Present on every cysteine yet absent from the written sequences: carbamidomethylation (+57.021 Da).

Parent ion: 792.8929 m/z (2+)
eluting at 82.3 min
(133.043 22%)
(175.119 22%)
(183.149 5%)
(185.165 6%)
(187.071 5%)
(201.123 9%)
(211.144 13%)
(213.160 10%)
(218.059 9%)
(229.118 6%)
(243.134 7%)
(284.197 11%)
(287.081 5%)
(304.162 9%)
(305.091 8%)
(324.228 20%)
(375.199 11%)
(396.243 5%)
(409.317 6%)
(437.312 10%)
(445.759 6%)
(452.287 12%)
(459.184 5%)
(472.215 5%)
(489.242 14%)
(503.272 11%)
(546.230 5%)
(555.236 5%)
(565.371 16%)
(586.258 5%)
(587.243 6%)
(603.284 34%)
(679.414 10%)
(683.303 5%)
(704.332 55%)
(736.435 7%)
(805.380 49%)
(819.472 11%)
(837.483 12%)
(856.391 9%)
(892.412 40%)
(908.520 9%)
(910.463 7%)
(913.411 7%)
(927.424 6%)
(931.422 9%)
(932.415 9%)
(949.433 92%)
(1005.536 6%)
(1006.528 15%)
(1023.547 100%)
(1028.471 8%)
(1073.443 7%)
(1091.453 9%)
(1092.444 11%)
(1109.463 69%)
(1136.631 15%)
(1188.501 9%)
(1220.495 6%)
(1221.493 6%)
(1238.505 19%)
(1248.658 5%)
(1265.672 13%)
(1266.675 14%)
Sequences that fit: {"VLALCTGDM[+15.9949]GFSAVK": 0.90}
Mods: oxidation on M9
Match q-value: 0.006
Observed mass: 1583.771 Da
Stretches of unproven order: V1-L2, G7-K15
Assigned peaks:
927.424  y_9
1028.471  y_10
1188.501  y_11
213.160  b_2
284.197  b_3
185.165  a_2
133.043  Imm-C(cam)

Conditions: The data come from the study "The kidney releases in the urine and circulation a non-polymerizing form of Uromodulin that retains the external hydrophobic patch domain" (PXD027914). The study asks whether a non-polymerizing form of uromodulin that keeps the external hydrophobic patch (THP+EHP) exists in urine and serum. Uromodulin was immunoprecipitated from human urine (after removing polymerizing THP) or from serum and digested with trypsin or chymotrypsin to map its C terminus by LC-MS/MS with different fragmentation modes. Conditions of this sample: organism: Homo sapiens; method: Orbitrap Fusion Lumos, trypsin digest, EThcD. Peptides were generated by digestion with trypsin. Ion dissociation was performed by HCD.